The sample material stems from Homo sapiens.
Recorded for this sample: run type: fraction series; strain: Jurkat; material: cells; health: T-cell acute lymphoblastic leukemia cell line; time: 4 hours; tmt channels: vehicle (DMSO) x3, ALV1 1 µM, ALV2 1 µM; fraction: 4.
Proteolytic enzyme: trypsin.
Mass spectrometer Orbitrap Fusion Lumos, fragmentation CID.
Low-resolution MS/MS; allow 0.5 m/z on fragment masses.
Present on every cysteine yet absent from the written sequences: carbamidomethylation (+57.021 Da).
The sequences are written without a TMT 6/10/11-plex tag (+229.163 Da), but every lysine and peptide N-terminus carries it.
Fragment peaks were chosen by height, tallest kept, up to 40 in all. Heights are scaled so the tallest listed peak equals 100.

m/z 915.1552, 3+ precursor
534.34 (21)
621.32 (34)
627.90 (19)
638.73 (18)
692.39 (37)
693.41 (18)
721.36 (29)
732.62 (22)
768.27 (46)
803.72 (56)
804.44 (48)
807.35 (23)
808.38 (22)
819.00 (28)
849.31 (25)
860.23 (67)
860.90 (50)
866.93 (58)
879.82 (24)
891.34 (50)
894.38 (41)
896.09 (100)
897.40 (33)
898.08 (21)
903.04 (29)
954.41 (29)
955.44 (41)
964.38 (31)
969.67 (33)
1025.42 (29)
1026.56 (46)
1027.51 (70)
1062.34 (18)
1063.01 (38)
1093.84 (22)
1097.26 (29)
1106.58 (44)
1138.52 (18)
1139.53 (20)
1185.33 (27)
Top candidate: AANM[Oxidation]IPAHDSPLAALAFDASGTK
Estimated confidence: 90%
Chemical formula: C115[13C]8H197N29[15N]2O37S
Theoretical neutral mass: 2742.4416 Da
Bond coverage: 9 of 22
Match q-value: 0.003
Source protein: WD repeat domain phosphoinositide-interacting protein 2 (WIPI2, Q9Y4P8)
Position in protein: 194-216
Precursor neutral mass: 2742.444 Da
Residues whose order the peaks leave open: A1-L12, G21-K23
Annotation: y3+ 534.34 | y4+ 621.32 | y5+ 692.39 | y6+ 807.35 | y7+ 954.41 | y8+ 1025.42 | y9+ 1138.52 | b12++ 732.62 | b13++ 768.27 | b14++ 803.72 | b15++ 860.23 | b18++ 1026.56 | b19++ 1062.34 | y5+ isotope 693.41